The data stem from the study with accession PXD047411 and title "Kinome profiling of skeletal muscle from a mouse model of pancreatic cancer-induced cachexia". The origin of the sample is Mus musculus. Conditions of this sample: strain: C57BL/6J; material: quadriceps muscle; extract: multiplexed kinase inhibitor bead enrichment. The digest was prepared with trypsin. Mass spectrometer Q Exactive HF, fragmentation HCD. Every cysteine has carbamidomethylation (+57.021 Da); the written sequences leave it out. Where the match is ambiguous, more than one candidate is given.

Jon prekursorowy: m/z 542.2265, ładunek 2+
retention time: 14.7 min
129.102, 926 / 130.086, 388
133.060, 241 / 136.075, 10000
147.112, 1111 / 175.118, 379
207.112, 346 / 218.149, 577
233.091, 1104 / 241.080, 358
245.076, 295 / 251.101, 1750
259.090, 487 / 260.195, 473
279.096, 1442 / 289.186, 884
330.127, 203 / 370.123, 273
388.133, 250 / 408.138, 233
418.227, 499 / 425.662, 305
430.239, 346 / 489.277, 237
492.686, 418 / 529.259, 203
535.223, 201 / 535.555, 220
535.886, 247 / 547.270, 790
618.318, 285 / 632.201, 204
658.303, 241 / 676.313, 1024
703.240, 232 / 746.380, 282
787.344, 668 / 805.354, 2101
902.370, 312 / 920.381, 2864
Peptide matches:
- YDEEEEAAK (very high, 99%)
PTMs: none; Elemental formula: C45H66N10O21; Explained intensity: 83%; Cleavages seen: 8 of 8; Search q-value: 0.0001; Species: Mus musculus; Precursor neutral mass: 1082.438 Da
Fragment assignments:
147.112  y1
218.149  y2
289.186  y3
418.227  y4
547.270  y5
676.313  y6
805.354  y7
920.381  y8
279.096  b2
408.138  b3
129.102  y1-H2O
130.086  y1-NH3
529.259  y5-H2O
658.303  y6-H2O
787.344  y7-H2O
902.370  y8-H2O
251.101  a2
241.080  int EE-H2O
245.076  int DE
259.090  int EE
330.127  int EEA
370.123  int EEE-H2O
388.133  int EEE
136.075  Imm-Y